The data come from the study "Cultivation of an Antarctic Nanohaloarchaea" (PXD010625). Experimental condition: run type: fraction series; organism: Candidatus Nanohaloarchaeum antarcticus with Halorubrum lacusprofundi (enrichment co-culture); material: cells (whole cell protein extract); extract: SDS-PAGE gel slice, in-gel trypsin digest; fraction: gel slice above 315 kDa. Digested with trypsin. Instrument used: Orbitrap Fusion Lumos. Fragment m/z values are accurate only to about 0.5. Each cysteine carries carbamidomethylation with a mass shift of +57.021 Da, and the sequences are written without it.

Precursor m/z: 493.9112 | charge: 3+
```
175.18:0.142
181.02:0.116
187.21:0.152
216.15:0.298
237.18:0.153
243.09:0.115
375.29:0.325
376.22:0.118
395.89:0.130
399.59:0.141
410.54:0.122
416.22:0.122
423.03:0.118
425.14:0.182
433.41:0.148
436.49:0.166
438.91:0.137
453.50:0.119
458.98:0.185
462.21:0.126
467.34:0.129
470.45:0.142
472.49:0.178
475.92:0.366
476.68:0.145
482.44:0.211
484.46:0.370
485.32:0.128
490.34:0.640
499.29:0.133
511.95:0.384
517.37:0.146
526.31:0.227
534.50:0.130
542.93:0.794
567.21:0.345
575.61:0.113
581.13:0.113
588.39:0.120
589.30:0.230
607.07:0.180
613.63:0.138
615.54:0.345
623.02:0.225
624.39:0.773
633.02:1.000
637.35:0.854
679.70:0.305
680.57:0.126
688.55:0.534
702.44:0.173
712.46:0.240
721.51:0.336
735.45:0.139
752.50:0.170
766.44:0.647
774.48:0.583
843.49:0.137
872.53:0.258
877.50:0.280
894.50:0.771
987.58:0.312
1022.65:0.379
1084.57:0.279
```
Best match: SQNQKQEFDSIR - high, 99%
Mods: none; Precursor error: +0.3 ppm; Intensity explained: 35%; Bond coverage: 8 of 11; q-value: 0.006; Stretches of unproven order: S1-Q2, N3-Q4, S10-I11
Assigned peaks: 175.18 y1, 216.15 b2, 375.29 y3, 376.22 y3 iso1, 438.91 y7-H2O++, 490.34 y4, 511.95 y8++, 633.02 y10++, 637.35 y5, 766.44 y6, 843.49 b7, 877.50 y7-NH3, 894.50 y7, 1022.65 y8